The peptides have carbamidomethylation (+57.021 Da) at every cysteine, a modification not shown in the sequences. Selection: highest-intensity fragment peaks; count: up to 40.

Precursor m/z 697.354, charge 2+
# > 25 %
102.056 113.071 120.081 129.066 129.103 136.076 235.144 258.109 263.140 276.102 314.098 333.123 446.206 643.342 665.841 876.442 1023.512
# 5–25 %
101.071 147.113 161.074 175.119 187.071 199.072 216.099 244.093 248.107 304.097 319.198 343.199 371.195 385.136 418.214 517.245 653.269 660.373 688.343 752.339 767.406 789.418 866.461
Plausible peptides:
- AGEIFSENNLTAK	high, 99%
Modified residues: none
Monoisotopic mass: 1392.6885 Da
Explained intensity: 51%
Bonds covered: 8 of 12
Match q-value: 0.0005
Precursor neutral mass: 1392.693 Da
Peak identities:
ion	m/z
y1	147.113
y3	319.198
y6	660.373
y7	789.418
y8	876.442
y9	1023.512
b2	129.066
b3	258.109
b4	371.195
y1-18	129.103
y6-17	643.342
a2	101.071
a4	343.199
precursor-18(2+)	688.343
int(GE)	187.071
int(EN-28)	216.099
int(EN)	244.093
imm E	102.056
imm F	120.081

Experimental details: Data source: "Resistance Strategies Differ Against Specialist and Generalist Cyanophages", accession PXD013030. The study examines how naturally resistant marine Synechococcus cyanobacteria resist infection by specialist and generalist cyanophages, and whether resistance acts outside the cell (blocking entry) or inside it (arrest during infection). Proteomics was run on cyanobacterial cultures infected with cyanophages, plus an uninfected culture. The sample: organism: Synechococcus; treatment: cyanophage infection. Peptides were produced with trypsin as the protease. Instrument: Q Exactive (fragmentation by HCD).